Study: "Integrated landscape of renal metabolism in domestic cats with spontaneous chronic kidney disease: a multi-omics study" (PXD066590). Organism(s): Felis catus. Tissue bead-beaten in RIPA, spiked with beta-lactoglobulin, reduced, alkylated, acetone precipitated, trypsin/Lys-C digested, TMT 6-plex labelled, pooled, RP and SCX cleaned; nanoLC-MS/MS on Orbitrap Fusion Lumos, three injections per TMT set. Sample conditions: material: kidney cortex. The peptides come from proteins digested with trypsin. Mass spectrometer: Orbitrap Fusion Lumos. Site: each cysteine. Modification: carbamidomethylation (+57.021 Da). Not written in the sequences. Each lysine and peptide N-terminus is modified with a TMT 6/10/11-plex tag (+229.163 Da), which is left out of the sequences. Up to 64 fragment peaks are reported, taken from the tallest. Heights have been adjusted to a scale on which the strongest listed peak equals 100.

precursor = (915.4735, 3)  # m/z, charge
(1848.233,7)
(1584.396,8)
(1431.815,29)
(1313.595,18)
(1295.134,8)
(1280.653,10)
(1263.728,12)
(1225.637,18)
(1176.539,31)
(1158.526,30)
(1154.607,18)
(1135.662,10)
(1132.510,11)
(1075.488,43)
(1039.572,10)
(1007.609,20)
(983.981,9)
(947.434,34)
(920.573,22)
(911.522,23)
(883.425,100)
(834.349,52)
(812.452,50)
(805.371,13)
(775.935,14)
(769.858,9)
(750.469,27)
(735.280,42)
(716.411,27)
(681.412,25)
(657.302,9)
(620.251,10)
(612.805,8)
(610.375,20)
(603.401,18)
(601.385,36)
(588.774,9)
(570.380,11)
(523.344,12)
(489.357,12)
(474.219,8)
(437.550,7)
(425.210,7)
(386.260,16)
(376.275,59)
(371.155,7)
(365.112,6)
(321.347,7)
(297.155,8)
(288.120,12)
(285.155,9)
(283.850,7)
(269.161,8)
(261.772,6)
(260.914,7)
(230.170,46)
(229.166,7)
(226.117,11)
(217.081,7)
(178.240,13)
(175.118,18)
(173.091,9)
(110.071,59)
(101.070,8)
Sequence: DCDDVLQTHPAGAQSGIFNIK (prob. 99%)
PTMs: only the fixed ones; Monoisotopic mass: 2743.4005 Da; Mass error: -0.7 ppm; Share of listed intensity explained: 55%; Backbone bonds with an ion: 16 of 20; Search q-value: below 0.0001; Organism: Felis catus; Precursor neutral mass: 2743.399 Da; Order taken from the database: D1-D3, P10-A11, G16-I17
Fragment matches: {"imm Q": 101.070, "imm H": 110.071, "internal PAG": 226.117, "whole tag": 230.170, "internal PAGA": 297.155, "y1+": 376.275, "internal PAGAQ": 425.210, "y2+": 489.357, "y3+": 603.401, "b3+": 620.251, "b9++": 657.302, "y12++": 716.411, "b4+": 735.280, "y4+": 750.469, "b12++": 769.858, "y13-H2O++": 775.935, "b13++": 805.371, "b5+": 834.349, "y6+": 920.573, "b6+": 947.434, "y7+": 1007.609, "b7+": 1075.488, "y8+": 1135.662, "b8-H2O+": 1158.526, "b8+": 1176.539, "y10+": 1263.728, "b9+": 1313.595, "y12+": 1431.815}